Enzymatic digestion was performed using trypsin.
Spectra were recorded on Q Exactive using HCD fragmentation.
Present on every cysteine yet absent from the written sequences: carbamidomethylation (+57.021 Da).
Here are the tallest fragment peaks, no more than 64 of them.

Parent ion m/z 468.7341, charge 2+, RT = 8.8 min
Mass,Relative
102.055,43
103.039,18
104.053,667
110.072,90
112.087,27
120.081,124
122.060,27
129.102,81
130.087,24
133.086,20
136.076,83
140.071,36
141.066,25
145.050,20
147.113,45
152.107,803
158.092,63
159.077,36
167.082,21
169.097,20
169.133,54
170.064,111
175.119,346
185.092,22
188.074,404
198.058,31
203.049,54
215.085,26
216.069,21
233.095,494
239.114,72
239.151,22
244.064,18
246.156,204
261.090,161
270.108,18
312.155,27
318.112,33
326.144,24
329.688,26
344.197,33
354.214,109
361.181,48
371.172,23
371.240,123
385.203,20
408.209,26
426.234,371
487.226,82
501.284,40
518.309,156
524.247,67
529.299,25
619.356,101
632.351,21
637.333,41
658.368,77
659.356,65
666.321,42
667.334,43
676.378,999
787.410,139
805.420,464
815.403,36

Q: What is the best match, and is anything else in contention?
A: MEGTFK[+68.0262]R
Confidence in the match: confident, 99%

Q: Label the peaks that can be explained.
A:
175.119	y1
371.240	y2
518.309	y3
619.356	y4
676.378	y5
805.420	y6
261.090	b2
318.112	b3
158.092	y1-NH3
354.214	y2-NH3
501.284	y3-NH3
658.368	y5-H2O
659.356	y5-NH3
329.688	y5-H2O^2
787.410	y6-H2O
233.095	a2
141.066	int. GT-H2O
159.077	int. GT
344.197	int. FK[+68.0262]
102.055	Imm-E
104.053	Imm-M
112.087	Imm-R-NH3
120.081	Imm-F

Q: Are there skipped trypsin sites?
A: No, none.

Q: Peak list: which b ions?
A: b2 and b3.

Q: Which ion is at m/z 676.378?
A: m/z 676.378 = y5; the last 5 residues (GTFKR), charge 1+.